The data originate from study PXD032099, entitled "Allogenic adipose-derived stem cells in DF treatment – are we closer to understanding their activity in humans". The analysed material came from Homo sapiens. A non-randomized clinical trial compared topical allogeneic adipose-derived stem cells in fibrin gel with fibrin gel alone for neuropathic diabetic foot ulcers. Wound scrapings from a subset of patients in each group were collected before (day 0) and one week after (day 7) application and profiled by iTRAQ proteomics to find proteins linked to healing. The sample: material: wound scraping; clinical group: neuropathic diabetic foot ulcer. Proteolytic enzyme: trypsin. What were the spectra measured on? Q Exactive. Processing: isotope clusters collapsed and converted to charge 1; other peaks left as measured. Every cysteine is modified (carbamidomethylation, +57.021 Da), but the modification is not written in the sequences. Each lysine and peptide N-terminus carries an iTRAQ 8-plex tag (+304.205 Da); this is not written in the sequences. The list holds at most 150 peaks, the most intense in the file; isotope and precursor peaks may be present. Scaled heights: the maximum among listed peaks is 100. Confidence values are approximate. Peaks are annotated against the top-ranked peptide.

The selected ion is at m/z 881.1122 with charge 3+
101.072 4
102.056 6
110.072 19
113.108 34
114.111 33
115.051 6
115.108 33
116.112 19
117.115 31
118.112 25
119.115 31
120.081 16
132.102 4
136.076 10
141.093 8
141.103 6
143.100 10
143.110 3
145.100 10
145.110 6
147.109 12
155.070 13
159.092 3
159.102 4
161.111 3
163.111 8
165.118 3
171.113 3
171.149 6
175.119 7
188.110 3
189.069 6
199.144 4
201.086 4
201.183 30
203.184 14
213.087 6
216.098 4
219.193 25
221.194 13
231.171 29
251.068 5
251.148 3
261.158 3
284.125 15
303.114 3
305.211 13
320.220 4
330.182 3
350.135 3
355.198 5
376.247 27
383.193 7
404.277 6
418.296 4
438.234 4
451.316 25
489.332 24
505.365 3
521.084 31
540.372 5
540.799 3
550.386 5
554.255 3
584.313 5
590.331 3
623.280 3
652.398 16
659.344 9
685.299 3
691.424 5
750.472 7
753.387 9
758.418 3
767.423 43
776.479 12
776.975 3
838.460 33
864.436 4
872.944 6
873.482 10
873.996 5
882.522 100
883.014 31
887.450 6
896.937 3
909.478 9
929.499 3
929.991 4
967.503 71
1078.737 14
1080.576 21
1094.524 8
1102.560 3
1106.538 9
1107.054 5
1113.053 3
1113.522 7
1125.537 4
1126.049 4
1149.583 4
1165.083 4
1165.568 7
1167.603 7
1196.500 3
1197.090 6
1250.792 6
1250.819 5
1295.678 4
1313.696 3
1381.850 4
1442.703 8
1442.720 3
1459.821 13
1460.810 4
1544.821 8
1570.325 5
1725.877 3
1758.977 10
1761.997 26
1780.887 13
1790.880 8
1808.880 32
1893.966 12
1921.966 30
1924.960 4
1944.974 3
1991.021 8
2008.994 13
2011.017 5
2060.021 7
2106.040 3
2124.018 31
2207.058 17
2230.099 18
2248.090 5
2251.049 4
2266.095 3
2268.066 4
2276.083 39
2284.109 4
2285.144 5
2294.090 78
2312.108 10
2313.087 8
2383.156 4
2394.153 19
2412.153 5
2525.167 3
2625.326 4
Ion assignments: 175.12 y1 +R, 767.42 y6, 1442.70 y12-17, 101.07 imm. Q, 102.06 imm. E, 110.07 imm. H, 159.09 imm. W, 305.21 tag ion, 113.11 reporter ion, 114.11 reporter ion, 115.11 reporter ion, 116.11 reporter ion, 117.12 reporter ion, 118.11 reporter ion, 119.12 reporter ion
Best match: EWSTFAVGPGHCLQLHDRAR
Estimated probability: 15%
Lower-ranked matches: LVSDINRAWESLEEAEYRR at M+1 15%; something unlisted 70%